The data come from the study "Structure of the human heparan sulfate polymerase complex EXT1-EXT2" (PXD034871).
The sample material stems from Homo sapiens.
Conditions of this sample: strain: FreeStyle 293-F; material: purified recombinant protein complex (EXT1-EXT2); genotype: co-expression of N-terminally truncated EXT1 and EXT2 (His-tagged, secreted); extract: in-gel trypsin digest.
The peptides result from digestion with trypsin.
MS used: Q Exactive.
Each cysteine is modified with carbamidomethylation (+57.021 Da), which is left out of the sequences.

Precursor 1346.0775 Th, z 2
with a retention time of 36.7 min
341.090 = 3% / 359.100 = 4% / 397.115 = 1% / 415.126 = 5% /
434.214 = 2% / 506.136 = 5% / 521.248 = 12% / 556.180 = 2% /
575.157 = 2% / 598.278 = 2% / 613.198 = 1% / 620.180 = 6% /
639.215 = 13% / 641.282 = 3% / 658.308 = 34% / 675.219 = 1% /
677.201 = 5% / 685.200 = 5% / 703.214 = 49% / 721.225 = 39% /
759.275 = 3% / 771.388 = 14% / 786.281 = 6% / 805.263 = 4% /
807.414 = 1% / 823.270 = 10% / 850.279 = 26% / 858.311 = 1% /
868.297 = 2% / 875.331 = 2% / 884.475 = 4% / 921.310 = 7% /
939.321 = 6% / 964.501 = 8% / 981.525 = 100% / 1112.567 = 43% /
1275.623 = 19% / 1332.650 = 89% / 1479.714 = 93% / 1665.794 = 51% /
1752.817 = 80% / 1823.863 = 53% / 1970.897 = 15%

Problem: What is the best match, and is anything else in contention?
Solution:
* (-17.03)-QSCM(+15.99)NTFASWFGYMPLIHSQMR: 0.99

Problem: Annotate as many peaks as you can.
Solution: [(434.214, "y3+"), (521.248, "y4+"), (658.308, "y5+"), (771.388, "y6+"), (884.475, "y7+"), (981.525, "y8+"), (1112.567, "y9+"), (1275.623, "y10+"), (1332.650, "y11+"), (1479.714, "y12+"), (1665.794, "y13+"), (1752.817, "y14+"), (1823.863, "y15+"), (359.100, "b3+"), (506.136, "b4+"), (620.180, "b5+"), (721.225, "b6+"), (868.297, "b7+"), (939.321, "b8+"), (641.282, "y5-NH3+"), (964.501, "y8-NH3+"), (341.090, "b3-H2O+"), (556.180, "b5-CH4SO+"), (703.214, "b6-H2O+"), (850.279, "b7-H2O+"), (875.331, "b8-CH4SO+"), (921.310, "b8-H2O+")]

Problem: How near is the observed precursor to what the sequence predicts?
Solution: Error -5.0 ppm vs. calculated m/z 1346.0842.

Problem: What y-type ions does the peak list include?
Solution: y3, y4, y5, y6, y7, y8, y9, y10, y11, y12, y13, y14 and y15.

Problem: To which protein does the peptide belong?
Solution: Exostosin-1 (EXT1, Q16394), residues 702 to 723.